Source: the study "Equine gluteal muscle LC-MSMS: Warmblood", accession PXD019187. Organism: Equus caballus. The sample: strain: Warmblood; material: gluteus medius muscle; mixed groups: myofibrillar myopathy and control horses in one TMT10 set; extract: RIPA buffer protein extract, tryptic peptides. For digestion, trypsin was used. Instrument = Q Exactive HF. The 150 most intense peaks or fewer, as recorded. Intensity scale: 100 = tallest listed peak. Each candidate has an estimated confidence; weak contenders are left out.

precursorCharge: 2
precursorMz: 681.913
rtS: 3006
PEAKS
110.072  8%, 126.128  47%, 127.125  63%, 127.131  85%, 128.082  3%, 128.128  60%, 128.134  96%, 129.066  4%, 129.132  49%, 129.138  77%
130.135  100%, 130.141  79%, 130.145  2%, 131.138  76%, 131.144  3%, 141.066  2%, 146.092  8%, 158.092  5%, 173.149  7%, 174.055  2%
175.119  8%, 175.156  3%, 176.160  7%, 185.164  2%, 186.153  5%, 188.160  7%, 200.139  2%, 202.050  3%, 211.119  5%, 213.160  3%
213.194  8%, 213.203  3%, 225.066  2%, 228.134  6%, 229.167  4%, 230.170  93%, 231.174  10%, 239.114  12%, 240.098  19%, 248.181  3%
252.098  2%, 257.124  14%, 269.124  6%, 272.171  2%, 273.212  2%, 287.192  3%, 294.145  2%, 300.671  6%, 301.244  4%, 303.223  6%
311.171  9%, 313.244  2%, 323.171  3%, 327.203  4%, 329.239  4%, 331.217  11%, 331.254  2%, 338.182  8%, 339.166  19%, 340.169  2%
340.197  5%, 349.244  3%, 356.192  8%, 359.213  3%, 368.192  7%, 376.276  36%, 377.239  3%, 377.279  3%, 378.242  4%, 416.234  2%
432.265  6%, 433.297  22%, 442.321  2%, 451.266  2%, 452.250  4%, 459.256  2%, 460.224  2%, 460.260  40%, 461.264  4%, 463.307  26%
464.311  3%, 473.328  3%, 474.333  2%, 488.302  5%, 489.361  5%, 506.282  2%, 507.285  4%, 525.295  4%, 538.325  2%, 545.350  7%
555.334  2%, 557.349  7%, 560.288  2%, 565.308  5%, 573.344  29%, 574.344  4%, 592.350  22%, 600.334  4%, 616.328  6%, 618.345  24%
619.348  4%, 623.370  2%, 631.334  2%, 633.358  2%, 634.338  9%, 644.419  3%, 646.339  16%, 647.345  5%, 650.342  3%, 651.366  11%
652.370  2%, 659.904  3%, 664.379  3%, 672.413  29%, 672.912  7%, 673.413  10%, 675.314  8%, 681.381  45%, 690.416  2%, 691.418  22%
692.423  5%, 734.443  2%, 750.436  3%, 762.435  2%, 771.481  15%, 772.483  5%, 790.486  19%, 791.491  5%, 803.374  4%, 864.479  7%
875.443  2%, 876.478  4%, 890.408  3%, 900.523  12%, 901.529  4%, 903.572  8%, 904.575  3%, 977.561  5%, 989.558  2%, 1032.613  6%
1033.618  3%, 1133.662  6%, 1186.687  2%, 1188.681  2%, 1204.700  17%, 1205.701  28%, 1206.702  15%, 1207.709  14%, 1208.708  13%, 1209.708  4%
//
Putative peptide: (tmt)-TEIVVESK(tmt) - 0.99
Theoretical neutral mass: 1361.8172 Da | Intensity explained: 65% | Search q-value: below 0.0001 | Protein: Synemin (SYNM, A0A9L0S1K2) | Position in protein: 683-690 | Protein's organism: Equus caballus | Observed mass: 1361.811 Da
Marked peaks: 130.135 reporter ion; 128.134 reporter ion; 230.170 tag ion; 127.131 reporter ion; 130.141 reporter ion; 129.138 reporter ion; 131.138 reporter ion; 127.125 reporter ion; 128.128 reporter ion; 129.132 reporter ion; 126.128 reporter ion; 460.260 b2; 376.276 y1; 672.413 b4; 573.344 b3; 463.307 y2; 691.418 y4; 592.350 y3; 790.486 y5; 771.481 b5; 900.523 b6; 331.217 b1; 673.413 b4 13C; 231.174 tag ion 13C; 903.572 y6; 545.350 a3; 303.223 a1; 1032.613 y7; 432.265 a2; 692.423 y4 13C; 772.483 b5 13C; 791.491 y5 13C; 901.529 b6 13C; 574.344 b3 13C; 461.264 b2 13C; 131.144 reporter ion; 644.419 a4; 904.575 y6 13C; 377.279 y1 13C; 464.311 y2 13C; 1033.618 y7 13C; 130.145 reporter ion; 555.334 b3-H2O